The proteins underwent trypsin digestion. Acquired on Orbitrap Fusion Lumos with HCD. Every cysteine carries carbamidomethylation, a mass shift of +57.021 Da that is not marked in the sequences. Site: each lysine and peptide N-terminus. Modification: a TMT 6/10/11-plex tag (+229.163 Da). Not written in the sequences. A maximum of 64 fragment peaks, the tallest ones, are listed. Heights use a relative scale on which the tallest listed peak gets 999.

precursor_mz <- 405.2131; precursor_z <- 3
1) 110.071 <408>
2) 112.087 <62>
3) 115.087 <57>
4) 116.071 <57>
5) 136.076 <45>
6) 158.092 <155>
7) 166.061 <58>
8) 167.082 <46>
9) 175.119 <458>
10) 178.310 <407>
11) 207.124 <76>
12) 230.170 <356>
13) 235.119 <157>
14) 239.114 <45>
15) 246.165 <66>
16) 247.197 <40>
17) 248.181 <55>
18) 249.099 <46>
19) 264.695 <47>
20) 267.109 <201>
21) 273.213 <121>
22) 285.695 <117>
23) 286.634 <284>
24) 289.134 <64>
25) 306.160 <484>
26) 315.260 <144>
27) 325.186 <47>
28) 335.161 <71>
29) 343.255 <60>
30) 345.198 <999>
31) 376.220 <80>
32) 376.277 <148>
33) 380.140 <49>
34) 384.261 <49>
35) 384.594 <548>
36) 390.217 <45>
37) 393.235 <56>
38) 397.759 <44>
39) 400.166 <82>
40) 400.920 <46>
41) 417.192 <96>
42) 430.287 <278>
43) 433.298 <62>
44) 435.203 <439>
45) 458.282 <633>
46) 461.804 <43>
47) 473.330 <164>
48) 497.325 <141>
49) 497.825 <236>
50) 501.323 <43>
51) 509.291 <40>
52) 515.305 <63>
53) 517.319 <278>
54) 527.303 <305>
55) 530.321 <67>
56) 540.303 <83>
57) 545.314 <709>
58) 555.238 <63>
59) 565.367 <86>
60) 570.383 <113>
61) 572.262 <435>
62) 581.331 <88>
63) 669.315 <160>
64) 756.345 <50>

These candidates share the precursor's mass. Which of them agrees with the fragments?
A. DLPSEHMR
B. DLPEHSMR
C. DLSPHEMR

Answer: C
Matched fragment ions of the b and y series: 7 for A, 5 for B and 12 for C.

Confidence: 99%
Ion assignments:
H immonium	110.07
R-NH3 immonium	112.09
y_1-NH3+	158.09
y_1+	175.12
internal PH-CO	207.12
intact tag	230.17
internal PH	235.12
internal HE-CO	239.11
internal HE-H2O	249.10
internal HE	267.11
y_4++	286.63
y_2-NH3+	289.13
y_2+	306.16
y_5++	335.16
b_1+	345.20
b_5++	390.22
y_3-H2O+	417.19
a_2+	430.29
y_3+	435.20
b_2+	458.28
a_3+	517.32
b_3-H2O+	527.30
b_3+	545.31
y_4-NH3+	555.24
y_4+	572.26
y_5+	669.32
y_6+	756.35